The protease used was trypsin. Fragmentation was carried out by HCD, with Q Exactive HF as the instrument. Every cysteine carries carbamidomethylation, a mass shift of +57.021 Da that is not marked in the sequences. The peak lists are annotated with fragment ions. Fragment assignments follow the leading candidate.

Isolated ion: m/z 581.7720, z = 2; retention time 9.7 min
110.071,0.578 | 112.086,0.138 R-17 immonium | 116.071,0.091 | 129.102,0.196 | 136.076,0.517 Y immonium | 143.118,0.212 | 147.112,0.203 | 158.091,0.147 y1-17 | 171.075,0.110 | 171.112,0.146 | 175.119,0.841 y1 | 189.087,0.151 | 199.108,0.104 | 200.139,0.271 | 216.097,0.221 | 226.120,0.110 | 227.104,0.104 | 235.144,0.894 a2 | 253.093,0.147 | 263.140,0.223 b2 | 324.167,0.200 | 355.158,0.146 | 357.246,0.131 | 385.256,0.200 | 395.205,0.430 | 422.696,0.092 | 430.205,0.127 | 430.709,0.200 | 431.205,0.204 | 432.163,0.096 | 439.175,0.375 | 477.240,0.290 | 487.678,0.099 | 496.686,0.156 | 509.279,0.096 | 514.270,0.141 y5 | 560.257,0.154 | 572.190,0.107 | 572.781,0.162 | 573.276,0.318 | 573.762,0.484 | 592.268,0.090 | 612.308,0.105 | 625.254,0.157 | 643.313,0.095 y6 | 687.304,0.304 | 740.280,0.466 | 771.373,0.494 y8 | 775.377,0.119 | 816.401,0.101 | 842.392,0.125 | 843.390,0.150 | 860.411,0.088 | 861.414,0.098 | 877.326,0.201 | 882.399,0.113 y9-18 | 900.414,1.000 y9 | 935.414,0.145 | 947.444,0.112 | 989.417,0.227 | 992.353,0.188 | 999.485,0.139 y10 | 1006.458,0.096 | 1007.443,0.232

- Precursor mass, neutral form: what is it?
  1161.529 Da, obtained as 2 × (m/z − 1.00728).

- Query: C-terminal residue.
  Arginine, R.

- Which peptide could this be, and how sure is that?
  YVEGAEQGGPR
Match probability: 0.90

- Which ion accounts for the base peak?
  mz=900.414; ion=y9; description=the last 9 residues (EGAEQGGPR), charge 1+

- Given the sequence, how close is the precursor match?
  Referenced to the computed m/z of 581.7780, the error is -10.3 ppm.

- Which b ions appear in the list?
  b2.